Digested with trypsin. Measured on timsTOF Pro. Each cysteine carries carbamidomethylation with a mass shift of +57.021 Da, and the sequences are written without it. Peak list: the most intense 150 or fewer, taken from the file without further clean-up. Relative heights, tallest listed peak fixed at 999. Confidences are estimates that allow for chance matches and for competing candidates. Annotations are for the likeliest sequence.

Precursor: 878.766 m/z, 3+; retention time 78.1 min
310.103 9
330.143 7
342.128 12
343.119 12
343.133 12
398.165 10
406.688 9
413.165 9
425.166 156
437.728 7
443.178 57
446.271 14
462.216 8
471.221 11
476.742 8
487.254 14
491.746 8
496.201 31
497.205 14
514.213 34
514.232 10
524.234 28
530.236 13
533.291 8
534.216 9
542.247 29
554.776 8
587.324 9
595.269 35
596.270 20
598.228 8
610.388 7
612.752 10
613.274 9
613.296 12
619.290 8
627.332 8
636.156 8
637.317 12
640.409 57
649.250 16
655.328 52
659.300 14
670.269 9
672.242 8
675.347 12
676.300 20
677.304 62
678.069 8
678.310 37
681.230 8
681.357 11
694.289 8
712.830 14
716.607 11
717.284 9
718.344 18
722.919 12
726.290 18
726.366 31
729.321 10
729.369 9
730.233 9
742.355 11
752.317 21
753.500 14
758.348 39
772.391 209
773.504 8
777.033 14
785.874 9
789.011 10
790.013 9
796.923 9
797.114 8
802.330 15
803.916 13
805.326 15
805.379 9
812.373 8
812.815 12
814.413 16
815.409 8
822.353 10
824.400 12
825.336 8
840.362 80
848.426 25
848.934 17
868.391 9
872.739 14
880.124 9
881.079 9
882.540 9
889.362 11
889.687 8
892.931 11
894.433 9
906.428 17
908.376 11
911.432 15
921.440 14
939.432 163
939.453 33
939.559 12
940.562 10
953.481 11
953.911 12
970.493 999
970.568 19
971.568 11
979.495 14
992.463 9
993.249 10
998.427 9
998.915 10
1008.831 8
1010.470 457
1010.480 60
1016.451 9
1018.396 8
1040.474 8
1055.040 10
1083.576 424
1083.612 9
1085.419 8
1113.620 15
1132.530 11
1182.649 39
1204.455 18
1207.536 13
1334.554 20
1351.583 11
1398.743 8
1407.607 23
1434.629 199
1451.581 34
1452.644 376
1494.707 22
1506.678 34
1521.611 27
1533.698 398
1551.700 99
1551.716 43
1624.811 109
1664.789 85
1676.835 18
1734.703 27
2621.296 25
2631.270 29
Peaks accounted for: y4 at 446.271, y6 at 675.347, y7 at 772.391, y9 at 970.493, y10 at 1083.576, y11 at 1182.649, y15 at 1624.811, y16++ at 848.426, y18++ at 979.495, b5 at 530.236, b6 at 677.304, b7 at 840.362, b8 at 939.432, b9 at 1010.470, b12 at 1351.583, b12++ at 676.300, b13 at 1452.644, b14 at 1551.716, b15 at 1664.789, y9-NH3 at 953.481, y9-H2O++ at 476.742, y10-H2O++ at 533.291, y15-H2O++ at 803.916, b6-H2O at 659.300, b7-H2O at 822.353, b9-H2O at 992.463, b13-H2O at 1434.629, b14-H2O at 1533.698, a7 at 812.373, a8 at 911.432, internal PED at 342.128, internal PNDA at 398.165, internal APED at 413.165, internal PEDT at 443.178, internal PEDTV at 542.247, internal PTPNDA at 596.270, internal PEDTVL at 655.328, b6 M+1 at 678.310, y16++ M+1 at 848.934
Candidates: {"HASFSFYVAPEDTVLPTPNDASIR": "99%"}
Calculated mass: 2633.2762 Da | Matched intensity: 69% | Backbone bonds with an ion: 12 of 23 | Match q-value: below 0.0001 | Precursor neutral mass: 2633.276 Da